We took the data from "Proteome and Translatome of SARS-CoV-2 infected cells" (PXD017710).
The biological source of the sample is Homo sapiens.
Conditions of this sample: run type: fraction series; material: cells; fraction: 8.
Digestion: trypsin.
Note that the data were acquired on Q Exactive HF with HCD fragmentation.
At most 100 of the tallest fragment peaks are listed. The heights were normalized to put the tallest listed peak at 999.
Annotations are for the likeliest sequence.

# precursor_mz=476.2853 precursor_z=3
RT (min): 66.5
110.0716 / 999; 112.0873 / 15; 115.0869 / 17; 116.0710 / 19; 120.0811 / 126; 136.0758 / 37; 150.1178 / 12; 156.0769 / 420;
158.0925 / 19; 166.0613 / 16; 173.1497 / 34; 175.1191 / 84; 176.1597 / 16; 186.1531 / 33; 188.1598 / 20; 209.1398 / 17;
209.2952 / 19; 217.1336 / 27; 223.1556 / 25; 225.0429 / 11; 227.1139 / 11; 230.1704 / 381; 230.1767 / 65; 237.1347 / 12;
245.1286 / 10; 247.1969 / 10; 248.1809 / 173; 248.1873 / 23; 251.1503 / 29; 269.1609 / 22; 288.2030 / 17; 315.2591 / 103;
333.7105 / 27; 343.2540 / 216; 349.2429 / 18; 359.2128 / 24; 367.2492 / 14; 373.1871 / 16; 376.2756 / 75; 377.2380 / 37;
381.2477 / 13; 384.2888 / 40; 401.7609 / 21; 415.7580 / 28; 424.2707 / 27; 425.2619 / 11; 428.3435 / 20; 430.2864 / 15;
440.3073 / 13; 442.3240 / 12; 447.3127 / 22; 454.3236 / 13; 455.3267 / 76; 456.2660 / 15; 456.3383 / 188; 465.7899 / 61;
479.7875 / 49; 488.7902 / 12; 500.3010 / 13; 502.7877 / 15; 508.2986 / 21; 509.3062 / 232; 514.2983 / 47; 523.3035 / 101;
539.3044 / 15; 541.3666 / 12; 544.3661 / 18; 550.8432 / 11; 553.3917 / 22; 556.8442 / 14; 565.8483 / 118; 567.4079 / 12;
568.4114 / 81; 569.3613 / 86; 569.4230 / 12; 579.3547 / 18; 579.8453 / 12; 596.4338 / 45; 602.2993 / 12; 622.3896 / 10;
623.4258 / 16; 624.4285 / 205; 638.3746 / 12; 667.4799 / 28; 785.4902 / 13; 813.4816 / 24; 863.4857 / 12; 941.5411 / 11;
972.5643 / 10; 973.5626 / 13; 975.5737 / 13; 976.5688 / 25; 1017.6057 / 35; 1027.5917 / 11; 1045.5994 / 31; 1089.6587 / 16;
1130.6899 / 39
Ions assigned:
156.08: y_1 +H
269.16: y_2 +I
343.25: b_1 +(tmt)-L
430.29: b_2 +S
415.76: b_5++ +RPF
479.79: b_6++ +Q
1045.60: b_7 +S
523.30: b_7++
579.85: b_8++ +I
251.15: y_2-H2O
569.36: b_3-NH3
333.71: b_4-NH3++
813.48: b_5-NH3
941.54: b_6-NH3
1027.59: b_7-H2O
514.30: b_7-H2O++
315.26: a_1
1017.61: a_7
217.13: internal-PF-CO
245.13: internal-PF
373.19: internal-PFQ
110.07: immonium H
112.09: immonium R-NH3
120.08: immonium F
230.17: intact tag
Shortlist:
  (tmt)-LSRPFQSIIH | low
  (tmt)-LSRPFQSLIH | low
Precursor neutral mass: 1425.834 Da